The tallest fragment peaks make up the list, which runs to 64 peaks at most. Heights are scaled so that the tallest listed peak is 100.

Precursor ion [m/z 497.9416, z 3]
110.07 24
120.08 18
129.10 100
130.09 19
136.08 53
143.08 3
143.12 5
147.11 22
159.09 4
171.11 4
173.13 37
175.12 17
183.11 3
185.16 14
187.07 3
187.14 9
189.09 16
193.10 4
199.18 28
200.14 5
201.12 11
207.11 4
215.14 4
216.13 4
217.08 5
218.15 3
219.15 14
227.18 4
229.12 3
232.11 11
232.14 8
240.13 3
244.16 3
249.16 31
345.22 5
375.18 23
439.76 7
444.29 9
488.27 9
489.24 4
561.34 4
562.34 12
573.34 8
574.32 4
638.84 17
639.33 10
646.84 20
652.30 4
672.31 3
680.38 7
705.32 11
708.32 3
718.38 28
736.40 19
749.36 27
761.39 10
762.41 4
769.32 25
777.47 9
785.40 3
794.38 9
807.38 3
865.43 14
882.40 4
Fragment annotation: y1 +R (175.12), y2 +G (232.14), y3 +I (345.22), y4 +V (444.29), y5 +E (573.34), y6 +Y (736.40), y7 +E (865.43), y11^2 (646.84), b2 +AK (200.14), y6-H2O (718.38), y8-H2O^2 (488.27), b2-NH3 (183.11), b3-NH3 (240.13), b3-H2O^2 (120.08), imm Y (136.08)
Best candidate: AKGELKEYEVIGR
P(correct): 99%
Chemical formula: C66H110N18O21 | Precursor mass error: -4.2 ppm | Measured neutral mass: 1490.803 Da

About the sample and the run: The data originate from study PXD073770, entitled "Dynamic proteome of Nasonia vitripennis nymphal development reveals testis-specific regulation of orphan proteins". Origin (species): Nasonia vitripennis. Digest: trypsin. Spectra were acquired on Q Exactive HF.